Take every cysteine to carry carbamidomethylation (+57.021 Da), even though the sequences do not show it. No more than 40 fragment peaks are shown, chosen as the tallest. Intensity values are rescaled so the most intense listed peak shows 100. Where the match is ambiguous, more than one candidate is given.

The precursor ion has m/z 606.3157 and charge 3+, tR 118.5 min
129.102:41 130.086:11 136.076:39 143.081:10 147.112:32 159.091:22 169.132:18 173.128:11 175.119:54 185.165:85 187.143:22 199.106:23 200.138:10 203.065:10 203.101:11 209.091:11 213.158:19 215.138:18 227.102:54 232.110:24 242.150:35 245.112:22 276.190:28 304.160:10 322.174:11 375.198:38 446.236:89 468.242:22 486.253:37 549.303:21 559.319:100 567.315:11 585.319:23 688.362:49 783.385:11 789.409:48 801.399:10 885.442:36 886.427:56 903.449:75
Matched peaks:
175.119 y1 +R
304.160 y2 +E
375.198 y3 +A
446.236 y4 +A
559.319 y5 +L
688.362 y6 +E
789.409 y7 +T
903.449 y8 +N
245.112 b2 +[Acetyl]-TT
486.253 b4 +LQ
585.319 b5 +V
801.399 b7 +DT
885.442 y8-H2O
886.427 y8-NH3
227.102 b2-H2O
468.242 b4-H2O
567.315 b5-H2O
783.385 b7-H2O
143.081 internal AA
187.143 internal TL-CO
215.138 internal TL
242.150 internal LQ
Possible peptides:
1) [Acetyl]-TTLQVDTLNTELAAER	85%
2) another sequence or form	15%
Theoretical neutral mass: 1815.9214 Da | Precursor mass error: +2.1 ppm | Matched intensity: 66% | Backbone bonds with an ion: 12 of 15 | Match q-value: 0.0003 | Species: Mus musculus | Measured neutral mass: 1815.925 Da | Residues the ladder does not order: T1-T2, L3-Q4, D6-T7

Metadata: Biological source: Mus musculus. Sample details: material: whole brain lysate immunoprecipitate; treatment: anti-Gαo IP, GTPγS; dose: 100 µM nucleotide; extract: gel plug in-gel tryptic digest. Proteins were digested with trypsin. MS instrument: Q Exactive Plus.